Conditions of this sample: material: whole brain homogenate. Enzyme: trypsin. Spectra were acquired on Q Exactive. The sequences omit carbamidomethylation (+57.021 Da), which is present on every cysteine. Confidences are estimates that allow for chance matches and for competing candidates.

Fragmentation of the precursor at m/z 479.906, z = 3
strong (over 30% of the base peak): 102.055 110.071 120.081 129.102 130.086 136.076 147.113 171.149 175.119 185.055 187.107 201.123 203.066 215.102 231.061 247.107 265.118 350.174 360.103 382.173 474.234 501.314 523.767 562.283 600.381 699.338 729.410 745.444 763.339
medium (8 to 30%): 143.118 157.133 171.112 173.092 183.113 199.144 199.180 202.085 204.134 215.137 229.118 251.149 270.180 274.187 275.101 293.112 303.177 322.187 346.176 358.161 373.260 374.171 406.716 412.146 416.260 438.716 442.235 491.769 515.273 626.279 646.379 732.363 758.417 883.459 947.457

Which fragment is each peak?
y1 +K = 147.113, y2 +G = 204.134, y6 = 626.279, y7 +H = 763.339, y7++ = 382.173, y8++ +L = 438.716, y9 +A = 947.457, y9++ = 474.234, y10++ +V = 523.767, b2 +EY = 293.112, b5 +VVA = 562.283, b7++ +LH = 406.716, y1-H2O = 129.102, y1-NH3 = 130.086, y2-NH3 = 187.107, y7-CH4SO = 699.338, y7-CH4SO++ = 350.174, y9-CH4SO = 883.459, y9-CH4SO++ = 442.235, y10-CH4SO++ = 491.769, b2-H2O = 275.101, b3-H2O = 374.171, a1 = 102.055, a2 = 265.118, internal VVA = 270.180, internal ALH = 322.187, H immonium = 110.071, Y immonium = 136.076

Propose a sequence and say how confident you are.
#1 EYVVALHM[+15.9949]TSSGK 99%

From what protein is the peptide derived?
Recoverin 3 (rcvrn3, Q1LUD3), residues 85 to 97.

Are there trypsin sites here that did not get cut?
Zero.

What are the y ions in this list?
y1, y2, y6, y7, y8, y9 and y10.

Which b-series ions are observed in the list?
b2, b5 and b7.